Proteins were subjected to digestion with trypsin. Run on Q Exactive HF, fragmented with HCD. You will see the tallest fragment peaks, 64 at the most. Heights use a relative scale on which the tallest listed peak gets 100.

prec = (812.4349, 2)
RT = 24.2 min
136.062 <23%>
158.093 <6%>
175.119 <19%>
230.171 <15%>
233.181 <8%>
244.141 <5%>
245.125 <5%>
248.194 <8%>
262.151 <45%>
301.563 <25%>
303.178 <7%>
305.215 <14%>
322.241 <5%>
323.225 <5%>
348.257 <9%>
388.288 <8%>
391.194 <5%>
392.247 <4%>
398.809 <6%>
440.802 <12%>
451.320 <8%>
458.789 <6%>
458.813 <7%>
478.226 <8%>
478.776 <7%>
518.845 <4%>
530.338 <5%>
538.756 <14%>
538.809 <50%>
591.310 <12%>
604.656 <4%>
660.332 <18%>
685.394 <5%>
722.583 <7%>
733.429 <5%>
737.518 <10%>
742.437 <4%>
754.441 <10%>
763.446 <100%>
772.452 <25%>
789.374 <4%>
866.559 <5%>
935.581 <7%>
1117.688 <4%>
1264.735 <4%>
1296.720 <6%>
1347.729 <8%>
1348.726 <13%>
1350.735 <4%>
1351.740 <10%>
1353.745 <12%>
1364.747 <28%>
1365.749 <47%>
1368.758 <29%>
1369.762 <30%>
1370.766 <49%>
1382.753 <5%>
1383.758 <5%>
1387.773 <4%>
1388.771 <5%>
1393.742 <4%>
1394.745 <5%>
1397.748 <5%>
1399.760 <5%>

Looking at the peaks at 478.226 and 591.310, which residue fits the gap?
The difference is 113.084, which corresponds to leucine or isoleucine (L/I), residue mass 113.084.

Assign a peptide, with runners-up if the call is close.
(tmtpro)-K(tmtpro)ES(ph)LSESR
Confidence: 0.99

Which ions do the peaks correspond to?
* 175.119 = y(1)
* 262.151 = y(2)
* 391.194 = y(3)
* 478.226 = y(4)
* 591.310 = y(5)
* 737.518 = b(1)
* 866.559 = b(2)
* 158.093 = y(1)-NH3
* 244.141 = y(2)-H2O
* 245.125 = y(2)-NH3
* 660.332 = y(6)-H3PO4
* 789.374 = y(7)-H3PO4
* 935.581 = b(3)-H3PO4
* 1264.735 = b(6)-H3PO4
* 763.446 = precursor-H3PO4++
* 305.215 = cleaved tag

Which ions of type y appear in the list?
y1, y2, y3, y4 and y5.

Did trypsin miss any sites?
1, on the C-terminal side of K1.